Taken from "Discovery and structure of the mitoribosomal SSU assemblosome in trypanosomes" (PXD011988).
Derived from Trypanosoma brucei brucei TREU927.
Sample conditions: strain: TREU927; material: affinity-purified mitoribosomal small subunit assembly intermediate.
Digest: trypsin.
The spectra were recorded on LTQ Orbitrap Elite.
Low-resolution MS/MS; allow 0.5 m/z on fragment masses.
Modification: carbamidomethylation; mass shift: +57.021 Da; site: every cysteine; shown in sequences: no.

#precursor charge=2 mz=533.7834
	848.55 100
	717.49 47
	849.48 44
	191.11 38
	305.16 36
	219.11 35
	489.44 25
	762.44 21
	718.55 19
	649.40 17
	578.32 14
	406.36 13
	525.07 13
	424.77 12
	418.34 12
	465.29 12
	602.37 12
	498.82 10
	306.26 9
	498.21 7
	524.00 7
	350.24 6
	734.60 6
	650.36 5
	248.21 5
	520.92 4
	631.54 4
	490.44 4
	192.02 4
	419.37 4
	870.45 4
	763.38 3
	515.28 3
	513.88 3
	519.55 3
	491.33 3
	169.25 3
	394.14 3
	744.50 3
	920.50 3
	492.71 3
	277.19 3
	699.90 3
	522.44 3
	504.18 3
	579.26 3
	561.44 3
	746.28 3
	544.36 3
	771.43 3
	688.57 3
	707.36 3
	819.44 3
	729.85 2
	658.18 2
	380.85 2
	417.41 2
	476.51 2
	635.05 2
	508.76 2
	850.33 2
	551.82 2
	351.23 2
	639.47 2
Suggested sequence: AFMDIAIGTK
P(correct): 0.99
Mods: none
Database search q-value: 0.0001
Protein match: Peptidyl-prolyl cis-trans isomerase (Tb11.01.1215, Q383Y4)
Observed mass: 1065.552 Da
Identified fragments: a2 (191.11), b2 (219.11), y2 (248.21), y3 (305.16), b3 (350.24), y4 (418.34), y4 13C (419.37), y8^2 (424.77), b4 (465.29), y5 (489.44), y5 13C (490.44), prec-H2O^2 (525.07), b5 (578.32), b5 13C (579.26), y6 (602.37), b6 (649.40), b6 13C (650.36), y7 (717.49), y7 13C (718.55), b7-H2O (744.50), b7 (762.44), b7 13C (763.38), b8 (819.44), y8 (848.55), y8 13C (849.48), b9 (920.50)